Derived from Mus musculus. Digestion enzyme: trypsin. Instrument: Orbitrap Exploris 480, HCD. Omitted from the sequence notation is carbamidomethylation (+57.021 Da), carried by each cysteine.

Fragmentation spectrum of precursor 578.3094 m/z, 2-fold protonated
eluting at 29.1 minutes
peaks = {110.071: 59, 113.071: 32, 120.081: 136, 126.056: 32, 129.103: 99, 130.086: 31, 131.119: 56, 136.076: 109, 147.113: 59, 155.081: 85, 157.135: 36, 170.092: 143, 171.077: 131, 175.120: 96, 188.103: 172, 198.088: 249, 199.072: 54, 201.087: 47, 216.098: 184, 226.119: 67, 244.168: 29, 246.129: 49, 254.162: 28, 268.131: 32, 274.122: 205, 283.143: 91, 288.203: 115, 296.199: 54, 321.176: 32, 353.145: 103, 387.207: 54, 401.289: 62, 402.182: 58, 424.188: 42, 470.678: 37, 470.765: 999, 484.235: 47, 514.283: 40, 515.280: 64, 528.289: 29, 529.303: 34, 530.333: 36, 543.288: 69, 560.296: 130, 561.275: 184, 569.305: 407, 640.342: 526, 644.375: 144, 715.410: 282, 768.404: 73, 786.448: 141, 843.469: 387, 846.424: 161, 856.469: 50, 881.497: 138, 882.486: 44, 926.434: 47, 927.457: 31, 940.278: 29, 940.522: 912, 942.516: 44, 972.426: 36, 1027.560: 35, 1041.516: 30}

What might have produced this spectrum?
1. QSPGAANELLR (99%)

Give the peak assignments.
[(470.765, "y(9) 2+"), (940.522, "y(9)"), (569.305, "prec-H2O 2+"), (843.469, "y(8)"), (715.410, "y(6)"), (198.088, "b(2)-H2O"), (216.098, "b(2)"), (188.103, "a(2)"), (644.375, "y(5)"), (786.448, "y(7)"), (288.203, "y(2)"), (353.145, "b(4)-NH3"), (175.120, "y(1)"), (155.081, "internal PG"), (226.119, "internal PGA"), (401.289, "y(3)"), (199.072, "b(2)-NH3"), (424.188, "b(5)-NH3"), (514.283, "y(10) 2+"), (530.333, "y(4)"), (1027.560, "y(10)")]
Apparently also in the isolation window: ICLQPPPSSR/2 at m/z 577.80, with b(2) 274.122, b(3) 387.207, y(5) 543.288, y(6) 640.342, y(7) 768.404, y(9) 1041.516